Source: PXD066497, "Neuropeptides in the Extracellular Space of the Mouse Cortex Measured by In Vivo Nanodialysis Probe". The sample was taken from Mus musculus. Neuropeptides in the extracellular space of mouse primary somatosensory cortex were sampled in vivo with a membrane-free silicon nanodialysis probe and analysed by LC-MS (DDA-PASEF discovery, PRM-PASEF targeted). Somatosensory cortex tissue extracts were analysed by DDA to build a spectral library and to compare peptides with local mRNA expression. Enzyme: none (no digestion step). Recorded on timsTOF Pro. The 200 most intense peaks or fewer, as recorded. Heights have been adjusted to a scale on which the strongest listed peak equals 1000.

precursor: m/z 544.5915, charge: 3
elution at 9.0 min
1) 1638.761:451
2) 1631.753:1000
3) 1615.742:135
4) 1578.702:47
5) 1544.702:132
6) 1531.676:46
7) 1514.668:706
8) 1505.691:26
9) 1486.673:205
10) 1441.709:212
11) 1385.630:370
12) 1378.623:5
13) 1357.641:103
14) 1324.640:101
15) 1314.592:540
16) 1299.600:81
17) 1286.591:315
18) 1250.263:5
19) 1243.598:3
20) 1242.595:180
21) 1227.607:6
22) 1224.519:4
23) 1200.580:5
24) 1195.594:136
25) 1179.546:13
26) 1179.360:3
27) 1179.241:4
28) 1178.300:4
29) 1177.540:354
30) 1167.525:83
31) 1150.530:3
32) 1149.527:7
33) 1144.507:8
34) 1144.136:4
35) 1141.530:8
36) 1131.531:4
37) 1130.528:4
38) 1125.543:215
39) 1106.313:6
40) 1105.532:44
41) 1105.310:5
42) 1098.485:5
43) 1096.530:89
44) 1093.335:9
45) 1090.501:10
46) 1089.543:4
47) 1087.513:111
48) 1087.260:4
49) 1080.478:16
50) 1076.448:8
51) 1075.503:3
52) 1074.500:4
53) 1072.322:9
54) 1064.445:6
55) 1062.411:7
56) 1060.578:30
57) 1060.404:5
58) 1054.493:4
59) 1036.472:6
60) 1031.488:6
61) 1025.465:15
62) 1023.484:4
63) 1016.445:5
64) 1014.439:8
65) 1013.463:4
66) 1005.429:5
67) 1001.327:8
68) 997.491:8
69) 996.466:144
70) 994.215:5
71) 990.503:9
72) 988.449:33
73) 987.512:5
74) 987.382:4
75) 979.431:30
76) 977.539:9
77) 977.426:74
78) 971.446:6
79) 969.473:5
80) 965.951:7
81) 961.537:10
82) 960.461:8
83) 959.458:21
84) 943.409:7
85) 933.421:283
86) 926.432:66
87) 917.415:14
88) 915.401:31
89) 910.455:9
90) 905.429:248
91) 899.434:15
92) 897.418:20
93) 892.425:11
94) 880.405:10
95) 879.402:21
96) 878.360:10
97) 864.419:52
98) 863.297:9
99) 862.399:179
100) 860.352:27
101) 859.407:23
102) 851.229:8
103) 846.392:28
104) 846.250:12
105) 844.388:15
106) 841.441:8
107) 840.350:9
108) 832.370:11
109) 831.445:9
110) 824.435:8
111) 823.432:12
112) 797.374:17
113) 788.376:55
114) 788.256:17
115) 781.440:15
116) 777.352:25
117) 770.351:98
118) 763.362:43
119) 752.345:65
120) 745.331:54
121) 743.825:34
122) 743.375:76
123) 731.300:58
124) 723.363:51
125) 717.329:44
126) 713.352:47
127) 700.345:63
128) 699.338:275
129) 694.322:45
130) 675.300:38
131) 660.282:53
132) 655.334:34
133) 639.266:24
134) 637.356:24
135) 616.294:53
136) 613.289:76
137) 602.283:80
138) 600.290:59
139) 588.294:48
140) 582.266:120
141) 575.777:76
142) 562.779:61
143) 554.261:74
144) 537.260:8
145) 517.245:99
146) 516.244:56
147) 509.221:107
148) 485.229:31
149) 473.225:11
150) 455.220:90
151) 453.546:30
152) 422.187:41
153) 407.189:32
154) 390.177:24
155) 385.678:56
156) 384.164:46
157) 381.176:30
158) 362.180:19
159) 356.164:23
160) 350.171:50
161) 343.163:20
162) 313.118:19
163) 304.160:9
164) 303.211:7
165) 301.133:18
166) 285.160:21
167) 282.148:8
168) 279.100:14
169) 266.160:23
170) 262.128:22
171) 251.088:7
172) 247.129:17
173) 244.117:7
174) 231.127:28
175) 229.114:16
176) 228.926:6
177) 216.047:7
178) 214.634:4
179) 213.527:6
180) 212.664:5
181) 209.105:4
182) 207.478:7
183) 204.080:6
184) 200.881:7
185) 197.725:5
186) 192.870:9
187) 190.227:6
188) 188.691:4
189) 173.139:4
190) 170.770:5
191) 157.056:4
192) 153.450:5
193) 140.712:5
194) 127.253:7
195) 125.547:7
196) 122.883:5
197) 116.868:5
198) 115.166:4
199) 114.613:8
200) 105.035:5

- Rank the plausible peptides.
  {"SCAKHKDYPFHAEV": "99%"}

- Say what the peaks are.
  y2+ (247.13) | y4+ (455.22) | y5+ (602.28) | y6+ (699.34) | y6++ (350.17) | y7+ (862.40) | y8+ (977.43) | y9+ (1105.53) | y10+ (1242.60) | y12+ (1441.71) | y13+ (1544.70) | b4+ (390.18) | b6+ (655.33) | b7+ (770.35) | b7++ (385.68) | b8+ (933.42) | b10+ (1177.54) | b11+ (1314.59) | b12+ (1385.63) | b13+ (1514.67) | y2-H2O+ (229.11) | y7-H2O+ (844.39) | y9-H2O+ (1087.51) | y10-NH3++ (613.29) | b5-H2O+ (509.22) | b7-H2O+ (752.35) | b8-H2O+ (915.40) | a4+ (362.18) | a11+ (1286.59) | a12+ (1357.64) | a13+ (1486.67) | prec+ (1631.75) | internal KH (266.16) | internal KDY (407.19) | y6+ iso1 (700.35) | y10+ iso1 (1243.60)

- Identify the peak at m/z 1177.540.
  The peak at m/z 1177.540 is b10+: the first 10 residues (SCAKHKDYPF), charge 1+.

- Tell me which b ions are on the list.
  b4, b6, b7, b8, b10, b11, b12 and b13.